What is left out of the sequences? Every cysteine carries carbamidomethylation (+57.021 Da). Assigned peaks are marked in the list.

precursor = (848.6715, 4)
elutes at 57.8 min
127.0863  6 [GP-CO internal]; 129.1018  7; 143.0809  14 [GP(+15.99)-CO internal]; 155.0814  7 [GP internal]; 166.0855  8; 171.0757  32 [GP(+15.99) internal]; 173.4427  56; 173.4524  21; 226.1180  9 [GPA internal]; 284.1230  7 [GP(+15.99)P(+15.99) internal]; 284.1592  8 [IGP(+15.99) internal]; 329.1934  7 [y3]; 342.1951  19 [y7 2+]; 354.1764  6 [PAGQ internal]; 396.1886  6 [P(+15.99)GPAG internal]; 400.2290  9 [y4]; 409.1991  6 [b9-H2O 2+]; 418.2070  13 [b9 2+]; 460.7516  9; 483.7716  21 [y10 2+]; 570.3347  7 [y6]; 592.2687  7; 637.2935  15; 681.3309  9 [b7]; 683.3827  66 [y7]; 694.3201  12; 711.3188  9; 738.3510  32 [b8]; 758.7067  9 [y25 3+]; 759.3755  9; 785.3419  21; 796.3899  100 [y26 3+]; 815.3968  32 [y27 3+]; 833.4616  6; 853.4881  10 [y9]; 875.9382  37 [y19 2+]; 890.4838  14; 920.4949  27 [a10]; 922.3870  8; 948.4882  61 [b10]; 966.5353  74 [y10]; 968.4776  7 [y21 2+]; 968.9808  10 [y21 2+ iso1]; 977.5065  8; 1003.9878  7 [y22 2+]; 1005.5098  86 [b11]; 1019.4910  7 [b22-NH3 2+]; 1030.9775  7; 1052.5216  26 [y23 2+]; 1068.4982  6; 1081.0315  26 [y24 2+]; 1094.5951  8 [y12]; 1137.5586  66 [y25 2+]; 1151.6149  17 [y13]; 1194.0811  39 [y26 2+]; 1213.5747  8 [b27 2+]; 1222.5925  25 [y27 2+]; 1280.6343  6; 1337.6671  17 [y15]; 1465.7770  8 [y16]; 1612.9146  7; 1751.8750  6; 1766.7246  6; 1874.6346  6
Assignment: DGPRGPTGPIGP(+15.99)P(+15.99)GPAGQP(+15.99)GDKGEGGAP(+15.99)GLP(+15.99)GIAGPR - 0.75 / anything else - 0.25
Neutral mass: 3390.657 Da

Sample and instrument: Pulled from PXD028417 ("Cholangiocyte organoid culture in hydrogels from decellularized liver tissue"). Taxon: Homo sapiens. Sample conditions: run type: medium control; material: liver extracellular matrix hydrogel without cells; medium: human liver extracellular matrix hydrogel. Proteolysis was carried out with trypsin. Note that the data were acquired on Orbitrap Fusion with HCD fragmentation.